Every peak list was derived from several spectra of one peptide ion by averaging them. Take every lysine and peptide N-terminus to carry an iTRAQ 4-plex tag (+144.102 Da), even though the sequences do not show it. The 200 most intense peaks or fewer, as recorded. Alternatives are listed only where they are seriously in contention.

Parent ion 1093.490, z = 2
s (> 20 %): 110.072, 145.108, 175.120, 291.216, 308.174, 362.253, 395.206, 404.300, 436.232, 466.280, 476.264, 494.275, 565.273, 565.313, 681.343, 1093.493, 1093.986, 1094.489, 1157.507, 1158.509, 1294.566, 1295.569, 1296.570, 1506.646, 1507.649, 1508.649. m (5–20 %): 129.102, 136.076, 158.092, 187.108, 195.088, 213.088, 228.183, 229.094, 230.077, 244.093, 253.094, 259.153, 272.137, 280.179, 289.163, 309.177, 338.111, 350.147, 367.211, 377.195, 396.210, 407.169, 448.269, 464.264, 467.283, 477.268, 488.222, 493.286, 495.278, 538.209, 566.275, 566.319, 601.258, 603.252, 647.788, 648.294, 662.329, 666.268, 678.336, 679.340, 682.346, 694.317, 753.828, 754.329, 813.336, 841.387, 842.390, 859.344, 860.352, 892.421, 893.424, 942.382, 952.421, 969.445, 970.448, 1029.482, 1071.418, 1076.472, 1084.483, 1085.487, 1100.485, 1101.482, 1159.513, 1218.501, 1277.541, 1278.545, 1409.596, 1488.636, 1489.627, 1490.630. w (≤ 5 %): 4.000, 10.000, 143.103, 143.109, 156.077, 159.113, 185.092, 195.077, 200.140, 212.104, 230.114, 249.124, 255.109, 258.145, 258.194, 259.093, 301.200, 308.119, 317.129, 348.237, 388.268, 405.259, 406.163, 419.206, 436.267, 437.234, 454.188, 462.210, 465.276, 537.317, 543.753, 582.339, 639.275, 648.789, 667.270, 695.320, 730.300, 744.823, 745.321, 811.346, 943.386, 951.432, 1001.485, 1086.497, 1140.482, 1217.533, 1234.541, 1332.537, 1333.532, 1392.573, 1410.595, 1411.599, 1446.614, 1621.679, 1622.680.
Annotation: [(175.120, "y(1)"), (289.163, "y(2)"), (436.232, "y(3)"), (565.273, "y(4)"), (694.317, "y(5)"), (841.387, "y(6)"), (969.445, "y(7)"), (1100.485, "y(8)"), (1157.507, "y(9)"), (1294.566, "y(10)"), (647.788, "y(10)++"), (1409.596, "y(11)"), (1506.646, "y(12)"), (753.828, "y(12)++"), (308.174, "b(1)"), (395.206, "b(2)"), (494.275, "b(3)"), (565.313, "b(4)"), (892.421, "b(7)"), (1029.482, "b(8)"), (543.753, "b(9)++"), (1217.533, "b(10)"), (158.092, "y(1)-NH3"), (272.137, "y(2)-NH3"), (419.206, "y(3)-NH3"), (951.432, "y(7)-H2O"), (952.421, "y(7)-NH3"), (1140.482, "y(9)-NH3"), (1277.541, "y(10)-NH3"), (639.275, "y(10)-NH3++"), (1392.573, "y(11)-NH3"), (1488.636, "y(12)-H2O"), (1489.627, "y(12)-NH3"), (744.823, "y(12)-H2O++"), (745.321, "y(12)-NH3++"), (377.195, "b(2)-H2O"), (476.264, "b(3)-H2O"), (662.329, "b(5)-H2O"), (280.179, "a(1)"), (367.211, "a(2)"), (466.280, "a(3)"), (537.317, "a(4)"), (1001.485, "a(8)"), (1084.483, "p-H2O++"), (1093.493, "p++"), (159.113, "internal SV-CO"), (185.092, "internal DP-CO"), (187.108, "internal SV"), (195.088, "internal HG"), (213.088, "internal DP"), (253.094, "internal DH"), (258.145, "internal SVA"), (259.093, "internal EE"), (317.129, "internal GMQ"), (350.147, "internal PDH"), (406.163, "internal FEE"), (407.169, "internal PDHG"), (454.188, "internal HGMQ"), (538.209, "internal PDHGM"), (666.268, "internal PDHGMQ"), (110.072, "H immonium"), (136.076, "Y immonium"), (145.108, "whole tag"), (309.177, "b(1) 13C"), (396.210, "b(2) 13C"), (437.234, "y(3) 13C"), (467.283, "a(3) 13C"), (477.268, "b(3)-H2O 13C"), (495.278, "b(3) 13C"), (566.275, "y(4) 13C"), (566.319, "b(4) 13C"), (648.294, "y(10)++ 13C"), (648.789, "y(10)++ 13C2"), (667.270, "internal PDHGMQ 13C"), (695.320, "y(5) 13C"), (754.329, "y(12)++ 13C"), (842.390, "y(6) 13C"), (893.424, "b(7) 13C"), (970.448, "y(7) 13C"), (1093.986, "p++ 13C"), (1094.489, "p++ 13C2"), (1101.482, "y(8) 13C"), (1158.509, "y(9) 13C"), (1159.513, "y(9) 13C2"), (1278.545, "y(10)-NH3 13C"), (1295.569, "y(10) 13C"), (1296.570, "y(10) 13C2"), (1410.595, "y(11) 13C"), (1411.599, "y(11) 13C2"), (1490.630, "y(12)-NH3 13C"), (1507.649, "y(12) 13C"), (1508.649, "y(12) 13C2")]
Possible identities:
1. YSVADPDHGMQFEEFNR: secure, 99%
Monoisotopic mass: 2184.9657 Da

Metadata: The sample was obtained from Plasmodium falciparum. Peptides were fragmented with HCD.